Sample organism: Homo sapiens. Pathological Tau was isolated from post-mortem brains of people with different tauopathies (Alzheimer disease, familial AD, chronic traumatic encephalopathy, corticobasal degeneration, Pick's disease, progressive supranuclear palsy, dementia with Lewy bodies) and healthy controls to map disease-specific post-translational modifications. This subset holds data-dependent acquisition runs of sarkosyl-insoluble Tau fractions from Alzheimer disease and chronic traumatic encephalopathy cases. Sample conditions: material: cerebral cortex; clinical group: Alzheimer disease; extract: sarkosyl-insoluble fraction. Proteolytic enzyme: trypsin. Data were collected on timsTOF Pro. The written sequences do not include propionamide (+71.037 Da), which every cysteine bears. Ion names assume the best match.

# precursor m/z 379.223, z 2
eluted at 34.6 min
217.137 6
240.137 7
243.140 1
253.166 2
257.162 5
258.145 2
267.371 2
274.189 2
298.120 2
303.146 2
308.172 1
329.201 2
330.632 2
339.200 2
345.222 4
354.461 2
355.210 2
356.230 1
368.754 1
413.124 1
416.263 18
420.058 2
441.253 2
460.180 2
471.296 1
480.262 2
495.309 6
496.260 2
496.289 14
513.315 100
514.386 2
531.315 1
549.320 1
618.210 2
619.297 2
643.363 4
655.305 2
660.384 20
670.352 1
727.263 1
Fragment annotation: y2 +VR 274.189, y3 +A 345.222, y4 +A 416.263, y5 +P 513.315, y5^2+ 257.162, y6 +F 660.384, y5-NH3 496.289, y6-NH3 643.363, a2 217.137, int. PAA 240.137
Top candidate: PFPAAVR, probability 0.99
Monoisotopic mass: 756.4283 Da; Share of listed intensity explained: 76%; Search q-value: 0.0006; Organism: Homo sapiens; Order taken from the database: V6-R7